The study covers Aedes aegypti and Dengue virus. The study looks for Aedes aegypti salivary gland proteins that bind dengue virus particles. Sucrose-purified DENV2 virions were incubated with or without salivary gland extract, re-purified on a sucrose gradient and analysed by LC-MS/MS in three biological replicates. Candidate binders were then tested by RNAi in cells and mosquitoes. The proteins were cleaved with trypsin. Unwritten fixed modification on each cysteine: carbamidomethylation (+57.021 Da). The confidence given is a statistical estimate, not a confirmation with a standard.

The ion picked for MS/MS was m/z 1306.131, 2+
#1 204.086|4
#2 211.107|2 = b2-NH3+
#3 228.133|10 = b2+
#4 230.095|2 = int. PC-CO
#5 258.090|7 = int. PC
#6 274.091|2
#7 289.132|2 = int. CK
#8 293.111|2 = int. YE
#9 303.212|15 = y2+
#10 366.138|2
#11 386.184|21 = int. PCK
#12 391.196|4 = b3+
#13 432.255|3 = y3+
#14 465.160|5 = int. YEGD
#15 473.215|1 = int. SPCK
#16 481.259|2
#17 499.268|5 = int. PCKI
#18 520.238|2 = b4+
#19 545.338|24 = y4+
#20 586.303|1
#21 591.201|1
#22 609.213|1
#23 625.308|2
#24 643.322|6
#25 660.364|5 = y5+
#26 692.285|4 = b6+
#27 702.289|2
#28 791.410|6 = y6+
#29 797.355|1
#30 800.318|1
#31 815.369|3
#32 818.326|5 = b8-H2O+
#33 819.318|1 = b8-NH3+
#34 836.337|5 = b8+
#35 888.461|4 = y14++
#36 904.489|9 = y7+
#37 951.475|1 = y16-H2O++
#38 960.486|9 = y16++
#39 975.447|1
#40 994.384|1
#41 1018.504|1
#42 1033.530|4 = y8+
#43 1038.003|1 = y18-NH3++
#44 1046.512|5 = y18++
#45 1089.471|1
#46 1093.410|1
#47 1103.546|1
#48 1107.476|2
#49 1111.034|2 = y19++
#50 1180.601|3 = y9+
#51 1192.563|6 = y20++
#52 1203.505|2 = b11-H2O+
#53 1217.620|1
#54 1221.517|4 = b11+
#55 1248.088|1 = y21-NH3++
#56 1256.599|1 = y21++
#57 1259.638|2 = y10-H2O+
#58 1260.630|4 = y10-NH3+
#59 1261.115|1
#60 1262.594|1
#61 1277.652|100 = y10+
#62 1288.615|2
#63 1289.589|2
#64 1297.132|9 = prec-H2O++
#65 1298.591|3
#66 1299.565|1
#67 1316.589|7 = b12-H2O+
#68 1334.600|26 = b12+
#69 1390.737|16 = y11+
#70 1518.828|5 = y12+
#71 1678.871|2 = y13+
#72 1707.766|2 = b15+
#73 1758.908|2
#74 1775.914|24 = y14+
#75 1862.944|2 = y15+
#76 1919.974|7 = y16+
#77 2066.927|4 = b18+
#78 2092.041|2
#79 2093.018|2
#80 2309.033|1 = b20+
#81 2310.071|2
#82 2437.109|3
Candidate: VQYEGDGSPCKIPFEIMDLEKR, 99%
Mods: only the fixed ones
Formula: C114H179N29O37S2
Monoisotopic mass: 2610.2458 Da
Backbone bonds with an ion: 19 of 21
Order not shown by the fragments: G5-D6, K21-R22